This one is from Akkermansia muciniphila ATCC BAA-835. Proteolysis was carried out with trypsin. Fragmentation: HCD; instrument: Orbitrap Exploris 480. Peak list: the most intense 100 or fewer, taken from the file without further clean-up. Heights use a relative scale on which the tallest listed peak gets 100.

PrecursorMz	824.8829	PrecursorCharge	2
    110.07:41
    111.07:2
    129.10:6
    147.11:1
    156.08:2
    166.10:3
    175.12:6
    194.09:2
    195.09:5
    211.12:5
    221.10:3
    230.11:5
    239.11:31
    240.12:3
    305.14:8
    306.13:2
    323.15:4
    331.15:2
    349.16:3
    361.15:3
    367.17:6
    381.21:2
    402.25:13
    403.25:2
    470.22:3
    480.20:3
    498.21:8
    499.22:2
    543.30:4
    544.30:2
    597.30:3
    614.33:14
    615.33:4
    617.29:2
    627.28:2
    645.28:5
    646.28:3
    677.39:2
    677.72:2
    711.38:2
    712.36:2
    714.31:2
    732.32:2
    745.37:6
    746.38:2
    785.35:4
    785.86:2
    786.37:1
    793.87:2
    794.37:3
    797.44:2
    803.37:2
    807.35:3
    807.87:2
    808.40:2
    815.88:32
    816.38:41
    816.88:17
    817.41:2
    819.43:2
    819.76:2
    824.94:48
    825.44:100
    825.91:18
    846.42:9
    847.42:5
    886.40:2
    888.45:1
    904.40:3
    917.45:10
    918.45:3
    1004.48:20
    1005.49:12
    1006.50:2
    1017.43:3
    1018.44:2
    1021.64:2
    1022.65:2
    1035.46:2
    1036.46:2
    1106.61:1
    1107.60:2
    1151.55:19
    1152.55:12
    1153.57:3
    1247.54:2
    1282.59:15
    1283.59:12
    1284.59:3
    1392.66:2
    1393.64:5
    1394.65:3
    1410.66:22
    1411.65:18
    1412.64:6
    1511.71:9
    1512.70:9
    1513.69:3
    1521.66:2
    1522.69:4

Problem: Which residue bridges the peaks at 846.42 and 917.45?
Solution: The gap equals 71.03 and corresponds to alanine (A), which has a residue mass of 71.04.

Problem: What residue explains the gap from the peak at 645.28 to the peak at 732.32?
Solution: The two peaks differ by 87.04; this matches serine (S), residue mass 87.03.

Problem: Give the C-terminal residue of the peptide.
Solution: Arginine, i.e. R.

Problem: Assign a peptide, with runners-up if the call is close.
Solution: HTQMFSATMPDNIR
Match confidence: 0.99
Also possible: none close

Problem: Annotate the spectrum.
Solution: imm(H) at 110.07, imm(H) isotope at 111.07, y1 at 175.12, a2 at 211.12, b2-H2O at 221.10, int TQ at 230.11, b2 at 239.11, b2 isotope at 240.12, b3-H2O at 349.16, int TQM at 361.15, b3 at 367.17, y3 at 402.25, y3 isotope at 403.25, a4 at 470.22, b4-H2O at 480.20, b4 at 498.21, b4 isotope at 499.22, y5-NH3 at 597.30, y5 at 614.33, y5 isotope at 615.33, a5 at 617.29, b5-H2O at 627.28, b5 at 645.28, b5 isotope at 646.28, b6-H2O at 714.31, b6 at 732.32, y6 at 745.37, b7-H2O at 785.35, precursor-H2O++ at 815.88, precursor-NH3++ at 816.38, precursor-NH3++ isotope at 816.88, y7 at 846.42, y7 isotope at 847.42, b8 at 904.40, y8 at 917.45, y9 at 1004.48, y9 isotope at 1005.49, b9-H2O at 1017.43, b9-H2O isotope at 1018.44, y10 at 1151.55, y10 isotope at 1152.55, y11 at 1282.59, y11 isotope at 1283.59, y11 2nd isotope at 1284.59, y12-NH3 at 1393.64, y12-NH3 isotope at 1394.65, y12 at 1410.66, y12 isotope at 1411.65, y12 2nd isotope at 1412.64, y13 at 1511.71, y13 isotope at 1512.70

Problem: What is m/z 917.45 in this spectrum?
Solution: m/z 917.45 is y8: the last 8 residues (ATMPDNIR), charge 1+.